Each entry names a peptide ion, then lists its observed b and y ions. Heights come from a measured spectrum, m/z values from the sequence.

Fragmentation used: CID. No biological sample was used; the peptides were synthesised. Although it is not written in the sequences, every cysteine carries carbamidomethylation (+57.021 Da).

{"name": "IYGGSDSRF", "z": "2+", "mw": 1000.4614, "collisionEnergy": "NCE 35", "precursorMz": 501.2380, "moz": [166.086, 277.155, 306.143, 322.187, 334.176, 363.164, 391.198, 409.219, 418.698, 444.696, 478.230, 524.246, 593.257, 611.278, 668.300, 680.289, 725.321, 836.390, 888.385], "i": [5, 255, 1, 4, 34, 8, 12, 62, 37, 80, 11, 32, 24, 36, 58, 1, 999, 13, 72], "assignment": ["y_1", "b_2", "y_5^2+", "y_2", "b_3", "y_7^2+", "b_4", "y_3", "b_8^2+", "y_8^2+", "b_5", "y_4", "b_6", "y_5", "y_6", "b_7", "y_7", "b_8", "y_8"]}

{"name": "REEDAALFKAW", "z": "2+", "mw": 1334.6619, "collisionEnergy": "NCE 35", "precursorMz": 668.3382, "moz": [205.097, 276.134, 286.151, 301.132, 336.651, 368.213, 393.193, 404.229, 415.194, 461.245, 466.727, 530.221, 530.775, 551.298, 566.293, 590.288, 601.258, 672.295, 735.419, 785.379, 806.456, 921.483, 932.447, 1050.526, 1060.542, 1131.579, 1179.568], "i": [41, 182, 17, 2, 3, 12, 13, 94, 35, 8, 27, 280, 118, 126, 999, 7, 53, 34, 14, 453, 137, 15, 577, 5, 232, 38, 1], "assignment": ["y_1", "y_2", "b_2", "b_5^2+", "b_6^2+", "y_6^2+", "b_7^2+", "y_3", "b_3", "y_8^2+", "b_8^2+", "b_4", "b_9^2+", "y_4", "b_10^2+", "y_10^2+", "b_5", "b_6", "y_6", "b_7", "y_7", "y_8", "b_8", "y_9", "b_9", "b_10", "y_10"]}

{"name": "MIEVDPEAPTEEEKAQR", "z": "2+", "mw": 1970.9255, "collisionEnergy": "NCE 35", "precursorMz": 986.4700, "moz": [303.178, 374.174, 374.215, 473.243, 495.746, 502.310, 544.273, 579.791, 588.270, 631.352, 644.312, 685.323, 692.839, 750.352, 760.395, 799.866, 799.886, 814.365, 864.408, 885.402, 889.437, 899.414, 920.950, 990.485, 1083.503, 1087.538, 1158.575, 1212.545, 1287.618, 1341.588, 1384.670, 1470.630, 1499.697, 1598.725, 1598.766, 1669.763, 1727.808, 1797.821, 1840.892], "i": [6, 104, 104, 32, 8, 52, 54, 88, 180, 47, 15, 8, 700, 89, 57, 126, 126, 44, 112, 129, 22, 1, 18, 17, 6, 513, 185, 18, 31, 15, 999, 15, 130, 27, 27, 6, 8, 15, 1], "assignment": ["y_2", "b_3", "y_3", "b_4", "y_8^2+", "y_4", "y_9^2+", "y_10^2+", "b_5", "y_5", "y_11^2+", "b_6", "y_12^2+", "y_13^2+", "y_6", "b_14^2+", "y_14^2+", "b_7", "y_15^2+", "b_8", "y_7", "b_16^2+", "y_16^2+", "y_8", "b_10", "y_9", "y_10", "b_11", "y_11", "b_12", "y_12", "b_13", "y_13", "b_14", "y_14", "b_15", "y_15", "b_16", "y_16"]}

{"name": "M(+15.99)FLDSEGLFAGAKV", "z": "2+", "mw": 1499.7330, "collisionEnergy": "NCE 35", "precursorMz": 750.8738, "moz": [246.181, 295.111, 317.218, 353.218, 374.240, 408.195, 445.277, 446.250, 523.222, 547.280, 592.345, 610.254, 677.356, 692.334, 705.429, 739.297, 762.451, 796.318, 891.493, 909.402, 978.525, 1056.471, 1093.552, 1127.508, 1184.529, 1206.636, 1255.566, 1353.705, 1383.661], "i": [116, 248, 34, 3, 216, 407, 307, 72, 272, 21, 553, 90, 42, 73, 153, 108, 448, 72, 334, 254, 475, 207, 999, 259, 76, 507, 458, 27, 3], "assignment": ["y_2", "b_2", "y_3", "y_7^2+", "y_4", "b_3", "y_5", "y_9^2+", "b_4", "y_11^2+", "y_6", "b_5", "y_13^2+", "b_13^2+", "y_7", "b_6", "y_8", "b_7", "y_9", "b_8", "y_10", "b_9", "y_11", "b_10", "b_11", "y_12", "b_12", "y_13", "b_13"]}

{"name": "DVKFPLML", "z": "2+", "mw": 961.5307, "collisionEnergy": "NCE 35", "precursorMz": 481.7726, "moz": [215.103, 263.142, 294.163, 343.198, 374.725, 376.226, 416.225, 424.259, 473.279, 490.266, 587.319, 620.348, 700.403, 748.443, 831.443, 847.511], "i": [246, 326, 11, 77, 23, 43, 693, 74, 487, 92, 48, 270, 946, 895, 999, 7], "assignment": ["b_2", "y_2", "b_5^2+", "b_3", "y_6^2+", "y_3", "b_7^2+", "y_7^2+", "y_4", "b_4", "b_5", "y_5", "b_6", "y_6", "b_7", "y_7"]}

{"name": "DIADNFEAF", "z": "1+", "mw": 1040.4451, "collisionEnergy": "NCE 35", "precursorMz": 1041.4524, "moz": [300.155, 366.166, 415.182, 513.234, 529.225, 627.277, 676.294, 742.304, 805.336, 813.341, 876.373, 926.425], "i": [4, 5, 22, 20, 46, 36, 267, 68, 444, 137, 999, 5], "assignment": ["b_3", "y_3", "b_4", "y_4", "b_5", "y_5", "b_6", "y_6", "b_7", "y_7", "b_8", "y_8"]}

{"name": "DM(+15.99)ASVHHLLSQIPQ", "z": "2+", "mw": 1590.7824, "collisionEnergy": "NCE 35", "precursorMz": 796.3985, "moz": [244.129, 263.070, 334.107, 357.213, 421.139, 454.208, 468.269, 485.272, 510.750, 520.207, 554.266, 572.304, 586.333, 618.296, 657.266, 665.367, 674.838, 685.388, 723.364, 738.885, 907.409, 935.531, 1020.493, 1072.590, 1107.525, 1171.658, 1235.584, 1258.690, 1329.727, 1348.668, 1445.721], "i": [264, 2, 5, 47, 1, 2, 3, 11, 7, 4, 7, 27, 9, 114, 24, 31, 257, 19, 155, 33, 29, 12, 134, 19, 26, 13, 88, 5, 2, 999, 7], "assignment": ["y_2", "b_2", "b_3", "y_3", "b_4", "b_8^2+", "y_8^2+", "y_4", "b_9^2+", "b_5", "b_10^2+", "y_5", "y_10^2+", "b_11^2+", "b_6", "y_12^2+", "b_12^2+", "y_6", "b_13^2+", "y_13^2+", "b_8", "y_8", "b_9", "y_9", "b_10", "y_10", "b_11", "y_11", "y_12", "b_12", "b_13"]}

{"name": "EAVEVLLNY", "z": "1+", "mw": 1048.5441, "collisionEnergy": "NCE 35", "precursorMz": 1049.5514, "moz": [296.124, 300.155, 409.208, 429.198, 522.292, 528.266, 621.361, 641.350, 750.403, 754.435, 849.472, 868.477, 920.509], "i": [2, 12, 22, 42, 77, 166, 71, 596, 59, 999, 31, 588, 8], "assignment": ["y_2", "b_3", "y_3", "b_4", "y_4", "b_5", "y_5", "b_6", "y_6", "b_7", "y_7", "b_8", "y_8"]}